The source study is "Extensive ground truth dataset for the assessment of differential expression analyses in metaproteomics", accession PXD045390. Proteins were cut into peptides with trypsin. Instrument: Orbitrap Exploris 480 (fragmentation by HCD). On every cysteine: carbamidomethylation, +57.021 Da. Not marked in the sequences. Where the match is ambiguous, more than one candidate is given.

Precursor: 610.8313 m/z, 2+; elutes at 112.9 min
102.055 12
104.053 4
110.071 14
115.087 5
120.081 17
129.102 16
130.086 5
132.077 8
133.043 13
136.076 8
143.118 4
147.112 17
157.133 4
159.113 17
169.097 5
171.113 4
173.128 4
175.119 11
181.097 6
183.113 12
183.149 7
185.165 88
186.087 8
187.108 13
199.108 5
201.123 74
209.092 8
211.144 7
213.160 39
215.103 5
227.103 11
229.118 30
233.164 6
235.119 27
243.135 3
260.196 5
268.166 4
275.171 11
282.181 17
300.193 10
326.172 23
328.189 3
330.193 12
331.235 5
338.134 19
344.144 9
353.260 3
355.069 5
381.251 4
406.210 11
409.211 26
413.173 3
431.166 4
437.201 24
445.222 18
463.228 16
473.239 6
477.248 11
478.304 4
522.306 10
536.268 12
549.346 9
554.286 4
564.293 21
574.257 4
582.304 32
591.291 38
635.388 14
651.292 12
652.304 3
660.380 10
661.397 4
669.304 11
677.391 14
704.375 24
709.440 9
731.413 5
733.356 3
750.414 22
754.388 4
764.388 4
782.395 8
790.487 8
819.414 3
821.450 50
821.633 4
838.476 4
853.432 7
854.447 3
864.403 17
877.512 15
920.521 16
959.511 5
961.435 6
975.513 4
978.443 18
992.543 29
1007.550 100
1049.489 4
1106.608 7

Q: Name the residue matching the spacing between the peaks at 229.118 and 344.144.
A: The match is aspartate (D): gap 115.026, residue mass 115.027.

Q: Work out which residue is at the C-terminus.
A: K, that is, lysine.

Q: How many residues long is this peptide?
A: Peptide length = 11 residues.

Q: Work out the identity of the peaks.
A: 147.112: y1 +K, 260.196: y2 +L, 331.235: y3 +A, 478.304: y4 +F, 549.346: y5 +A, 275.171: y5^2, 677.391: y6 +Q, 790.487: y7 +L, 877.512: y8 +S, 992.543: y9 +D, 229.118: b2 +DL, 344.144: b3 +D, 129.102: y1-18, 130.086: y1-17, 660.380: y6-17, 975.513: y9-17, 413.173: b4-18, 201.123: a2, 120.081: immonium F

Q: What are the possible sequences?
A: DLDSLQAFALK, almost certain, 99%
Apparently also in the isolation window: EPEVVDLANCLNAMGAK, charge 3, m/z 610.96; its peaks: 227.103: b2, 406.210: y4, 477.248: y5, 591.291: y6, 669.304: b6, 704.375: y7, 782.395: b7, 853.432: b8, 864.403: y8, 978.443: y9, 1049.489: y10